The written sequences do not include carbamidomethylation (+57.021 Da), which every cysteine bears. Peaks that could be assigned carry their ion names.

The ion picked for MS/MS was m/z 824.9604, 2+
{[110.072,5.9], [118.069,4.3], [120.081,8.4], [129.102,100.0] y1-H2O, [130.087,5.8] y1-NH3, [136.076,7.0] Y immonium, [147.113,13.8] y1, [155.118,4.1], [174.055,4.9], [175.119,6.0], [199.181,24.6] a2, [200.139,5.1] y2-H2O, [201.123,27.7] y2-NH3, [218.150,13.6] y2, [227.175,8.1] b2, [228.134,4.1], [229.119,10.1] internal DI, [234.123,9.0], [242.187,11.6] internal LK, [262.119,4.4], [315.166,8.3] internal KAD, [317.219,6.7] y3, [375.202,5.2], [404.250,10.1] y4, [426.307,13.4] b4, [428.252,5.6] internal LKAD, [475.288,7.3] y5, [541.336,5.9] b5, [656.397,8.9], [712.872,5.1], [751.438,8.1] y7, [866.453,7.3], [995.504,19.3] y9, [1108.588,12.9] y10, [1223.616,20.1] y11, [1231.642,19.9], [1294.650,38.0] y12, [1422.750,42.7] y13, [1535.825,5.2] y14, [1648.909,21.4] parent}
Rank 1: ILKADIEDYLASVAK
Reliability: 99%
Share of listed intensity explained: 82%
Cleavages seen: 12 of 14
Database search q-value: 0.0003
Species: Brachypodium distachyon
Residues the ladder does not order: E7-D8, Y9-L10

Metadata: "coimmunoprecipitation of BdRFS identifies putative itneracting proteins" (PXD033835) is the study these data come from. This sample is of Brachypodium distachyon origin. Conditions of this sample: material: leaf; health: healthy; extract: co-immunoprecipitation eluate, in-gel trypsin digest. Cleaved with trypsin. The data come from Q Exactive HF. Fragment m/z values are singly charged equivalents where a charge could be assigned, and as recorded otherwise.